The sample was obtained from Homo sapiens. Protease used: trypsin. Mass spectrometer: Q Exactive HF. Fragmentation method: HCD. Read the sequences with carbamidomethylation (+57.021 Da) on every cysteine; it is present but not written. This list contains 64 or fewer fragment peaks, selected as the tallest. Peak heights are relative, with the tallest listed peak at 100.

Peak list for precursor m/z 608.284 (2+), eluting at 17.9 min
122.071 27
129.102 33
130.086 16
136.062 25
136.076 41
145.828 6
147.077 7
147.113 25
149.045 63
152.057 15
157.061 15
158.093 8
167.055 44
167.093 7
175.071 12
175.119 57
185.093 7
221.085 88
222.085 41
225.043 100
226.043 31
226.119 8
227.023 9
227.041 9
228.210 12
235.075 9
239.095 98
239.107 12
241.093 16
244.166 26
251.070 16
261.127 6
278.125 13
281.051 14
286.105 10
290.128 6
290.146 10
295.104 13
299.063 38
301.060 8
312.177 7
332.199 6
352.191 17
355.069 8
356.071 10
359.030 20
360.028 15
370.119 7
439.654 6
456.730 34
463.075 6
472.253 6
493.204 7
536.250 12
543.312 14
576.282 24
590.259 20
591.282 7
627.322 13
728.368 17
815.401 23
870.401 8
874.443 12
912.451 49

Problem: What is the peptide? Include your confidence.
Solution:
1) SSEPSTSEVHR, high, 99%

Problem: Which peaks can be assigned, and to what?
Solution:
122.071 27 unknown
129.102 33 unknown
130.086 16 unknown
136.062 25 unknown
136.076 41 unknown
145.828 6 unknown
147.077 7 a2
147.113 25 unknown
149.045 63 unknown
152.057 15 unknown
157.061 15 b2-H2O
158.093 8 y1-NH3
167.055 44 unknown
167.093 7 unknown
175.071 12 b2
175.119 57 y1
185.093 7 unknown
221.085 88 unknown
222.085 41 unknown
225.043 100 unknown
226.043 31 unknown
226.119 8 unknown
227.023 9 unknown
227.041 9 unknown
228.210 12 unknown
235.075 9 unknown
239.095 98 unknown
239.107 12 unknown
241.093 16 unknown
244.166 26 unknown
251.070 16 unknown
261.127 6 unknown
278.125 13 unknown
281.051 14 unknown
286.105 10 b3-H2O
290.128 6 unknown
290.146 10 unknown
295.104 13 unknown
299.063 38 unknown
301.060 8 unknown
312.177 7 y2
332.199 6 unknown
352.191 17 unknown
355.069 8 unknown
356.071 10 unknown
359.030 20 unknown
360.028 15 unknown
370.119 7 unknown
439.654 6 unknown
456.730 34 y8 2+
463.075 6 unknown
472.253 6 unknown
493.204 7 unknown
536.250 12 unknown
543.312 14 unknown
576.282 24 unknown
590.259 20 unknown
591.282 7 unknown
627.322 13 y5
728.368 17 y6
815.401 23 y7
870.401 8 unknown
874.443 12 unknown
912.451 49 y8